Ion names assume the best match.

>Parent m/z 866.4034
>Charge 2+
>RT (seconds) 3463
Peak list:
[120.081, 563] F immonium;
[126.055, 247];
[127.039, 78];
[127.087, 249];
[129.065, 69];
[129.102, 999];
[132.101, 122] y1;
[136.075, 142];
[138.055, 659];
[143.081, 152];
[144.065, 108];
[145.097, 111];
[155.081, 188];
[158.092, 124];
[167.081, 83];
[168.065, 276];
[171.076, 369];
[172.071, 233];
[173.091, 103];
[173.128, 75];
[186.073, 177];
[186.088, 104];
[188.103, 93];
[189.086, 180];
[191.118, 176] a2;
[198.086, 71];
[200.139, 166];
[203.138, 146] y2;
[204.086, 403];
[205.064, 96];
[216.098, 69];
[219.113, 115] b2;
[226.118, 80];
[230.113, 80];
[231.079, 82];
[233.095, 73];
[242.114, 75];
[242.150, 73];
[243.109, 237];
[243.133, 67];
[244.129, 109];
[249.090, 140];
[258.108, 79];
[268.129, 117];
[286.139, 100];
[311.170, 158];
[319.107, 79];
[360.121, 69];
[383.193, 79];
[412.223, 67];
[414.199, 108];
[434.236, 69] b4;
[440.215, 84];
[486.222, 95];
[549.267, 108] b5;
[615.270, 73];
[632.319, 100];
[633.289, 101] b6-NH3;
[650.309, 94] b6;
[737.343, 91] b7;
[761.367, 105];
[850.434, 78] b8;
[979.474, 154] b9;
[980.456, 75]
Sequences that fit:
* FAKSDTSLEM(+15.99)TMGNAL (50%)
* FAKSDTSLEMTM(+15.99)GNAL (50%)
Positional isomers that this scan does not fully resolve.
Source protein: Corticosteroid-binding globulin (SERPINA6, P08185); Position in protein: 116-131; Taxon: Homo sapiens; Neutral mass: 1730.792 Da

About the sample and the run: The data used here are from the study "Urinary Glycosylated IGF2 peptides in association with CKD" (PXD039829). Origin (species): Homo sapiens. Urine from two healthy volunteers and eight chronic kidney disease patients was analysed by CE-MS/MS to identify naturally occurring O-linked glycopeptides, mainly from IGF2. The design is a small discovery set, with associations tested in a separate large urinary peptide database. Sample details: material: urine; method: CE-MS/MS, Orbitrap Velos, positive mode, HCD. There was no protease digestion in this experiment.